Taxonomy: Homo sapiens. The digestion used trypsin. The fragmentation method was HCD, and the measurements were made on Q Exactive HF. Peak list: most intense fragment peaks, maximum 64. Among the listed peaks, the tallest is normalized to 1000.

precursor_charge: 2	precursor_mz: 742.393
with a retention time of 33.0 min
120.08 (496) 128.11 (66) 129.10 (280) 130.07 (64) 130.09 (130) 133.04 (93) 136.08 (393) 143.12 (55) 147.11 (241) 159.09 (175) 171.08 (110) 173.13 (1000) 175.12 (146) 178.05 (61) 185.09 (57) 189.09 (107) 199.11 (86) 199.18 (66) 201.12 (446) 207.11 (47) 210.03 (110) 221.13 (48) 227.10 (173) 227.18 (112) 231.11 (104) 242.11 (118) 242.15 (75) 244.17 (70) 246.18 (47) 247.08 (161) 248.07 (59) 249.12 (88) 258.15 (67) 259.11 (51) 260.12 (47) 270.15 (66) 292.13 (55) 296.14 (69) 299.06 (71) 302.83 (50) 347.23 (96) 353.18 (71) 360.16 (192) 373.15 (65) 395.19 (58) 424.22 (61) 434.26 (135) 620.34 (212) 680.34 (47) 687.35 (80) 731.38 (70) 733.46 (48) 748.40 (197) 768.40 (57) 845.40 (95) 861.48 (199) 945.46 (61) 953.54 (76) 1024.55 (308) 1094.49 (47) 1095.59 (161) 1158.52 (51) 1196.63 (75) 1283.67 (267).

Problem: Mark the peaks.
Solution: 173.13 = a2, 201.12 = b2, 136.08 = imm. Y, 1024.55 = y8, 129.10 = y1-H2O, 1283.67 = y11, 147.11 = y1, 620.34 = y5, 861.48 = y7, 748.40 = y6, 159.09 = imm. W, 1095.59 = y9, 434.26 = y4, 130.09 = y1-NH3, 242.11 = int. STA-H2O, 171.08 = int. ST-H2O, 189.09 = int. ST, 347.23 = y3, 242.15 = int. LQ, 1196.63 = y10, 731.38 = y6-NH3, 270.15 = b3-H2O, 260.12 = int. STA

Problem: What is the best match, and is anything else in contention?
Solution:
- SISTAYLQWSSLK | 99%

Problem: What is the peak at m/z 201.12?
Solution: At m/z 201.12: b2, corresponding to the first 2 residues (SI), charge 1+.

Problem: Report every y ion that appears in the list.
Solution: y1, y3, y4, y5, y6, y7, y8, y9, y10 and y11.